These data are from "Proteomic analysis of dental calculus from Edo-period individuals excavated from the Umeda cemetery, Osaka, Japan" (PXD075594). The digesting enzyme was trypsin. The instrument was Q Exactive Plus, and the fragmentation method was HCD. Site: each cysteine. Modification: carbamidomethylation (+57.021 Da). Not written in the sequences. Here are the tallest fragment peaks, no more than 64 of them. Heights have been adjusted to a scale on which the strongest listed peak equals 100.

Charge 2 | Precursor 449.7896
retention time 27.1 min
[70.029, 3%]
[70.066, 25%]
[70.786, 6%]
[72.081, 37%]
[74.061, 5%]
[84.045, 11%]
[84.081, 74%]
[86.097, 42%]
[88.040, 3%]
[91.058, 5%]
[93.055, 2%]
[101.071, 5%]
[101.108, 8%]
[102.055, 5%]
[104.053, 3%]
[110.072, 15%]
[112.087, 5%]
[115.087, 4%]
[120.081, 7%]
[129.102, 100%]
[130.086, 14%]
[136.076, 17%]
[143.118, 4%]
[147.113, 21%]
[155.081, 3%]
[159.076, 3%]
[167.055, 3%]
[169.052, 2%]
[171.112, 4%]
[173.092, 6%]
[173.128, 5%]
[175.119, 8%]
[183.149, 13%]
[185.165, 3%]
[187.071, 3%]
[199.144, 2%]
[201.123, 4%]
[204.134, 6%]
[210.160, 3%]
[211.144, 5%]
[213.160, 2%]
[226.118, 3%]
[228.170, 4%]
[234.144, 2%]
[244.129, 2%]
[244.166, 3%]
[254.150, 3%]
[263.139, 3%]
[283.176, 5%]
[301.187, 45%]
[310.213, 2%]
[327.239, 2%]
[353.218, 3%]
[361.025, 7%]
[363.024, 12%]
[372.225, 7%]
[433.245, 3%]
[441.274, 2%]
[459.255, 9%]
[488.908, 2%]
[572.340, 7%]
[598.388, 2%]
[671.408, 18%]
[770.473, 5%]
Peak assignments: {"immonium P": 70.066, "immonium V": 72.081, "immonium E-H2O": 84.045, "immonium K-NH3": 84.081, "immonium L/I": 86.097, "a1": 101.108, "immonium E": 102.055, "y1-H2O": 129.102, "y1-NH3": 130.086, "y1": 147.113, "y2": 204.134, "b2-H2O": 210.160, "b2-NH3": 211.144, "b2": 228.170, "y3-H2O": 283.176, "y3": 301.187, "precursor-NH3 2+": 441.274, "b5": 598.388, "y6": 671.408, "y7": 770.473}
Peptide: KVEKLPGK (70%); alternatively other (30%)
Precursor neutral mass: 897.565 Da